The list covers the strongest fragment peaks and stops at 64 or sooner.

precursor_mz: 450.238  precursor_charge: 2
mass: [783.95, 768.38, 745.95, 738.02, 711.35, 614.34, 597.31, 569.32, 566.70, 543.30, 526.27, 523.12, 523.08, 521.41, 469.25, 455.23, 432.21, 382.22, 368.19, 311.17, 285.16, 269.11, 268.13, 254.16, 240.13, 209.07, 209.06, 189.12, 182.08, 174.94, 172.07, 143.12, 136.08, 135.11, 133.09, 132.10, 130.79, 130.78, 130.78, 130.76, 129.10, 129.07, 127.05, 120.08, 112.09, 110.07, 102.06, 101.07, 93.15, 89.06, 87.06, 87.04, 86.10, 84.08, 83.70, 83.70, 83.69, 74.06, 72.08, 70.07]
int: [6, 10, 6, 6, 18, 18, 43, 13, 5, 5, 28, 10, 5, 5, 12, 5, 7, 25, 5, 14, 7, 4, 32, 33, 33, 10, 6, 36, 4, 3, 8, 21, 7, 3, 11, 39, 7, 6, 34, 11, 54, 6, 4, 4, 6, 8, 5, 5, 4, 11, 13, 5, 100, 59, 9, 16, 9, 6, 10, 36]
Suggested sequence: RPQSGANGL (confidence 99%)
Cleavages seen: 7 of 8
Source protein: Sarcoplasmic/endoplasmic reticulum calcium ATPase regulator ARLN (ARLN, Q8WVX3)
Residues: 31-39
Observed mass: 898.461 Da
Residues whose order the peaks leave open: R1-P2
Ions assigned: 132.10 = y1, 189.12 = y2, 254.16 = b2, 382.22 = b3, 469.25 = b4, 526.27 = b5, 597.31 = b6, 711.35 = b7, 768.38 = b8, 285.16 = y3-H2O, 569.32 = a6, 129.07 = int GA, 172.07 = int NG, 70.07 = Imm-P, 86.10 = Imm-L/I, 87.06 = Imm-N, 101.07 = Imm-Q, 112.09 = Imm-R-NH3

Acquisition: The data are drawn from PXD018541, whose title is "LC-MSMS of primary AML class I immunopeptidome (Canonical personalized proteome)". Source species: Homo sapiens. Conditions of this sample: material: leukemic blasts; clinical group: acute myeloid leukemia; extract: MHC class I peptides. The peptides went into the measurement without being digested by a protease. Which instrument? Q Exactive HF.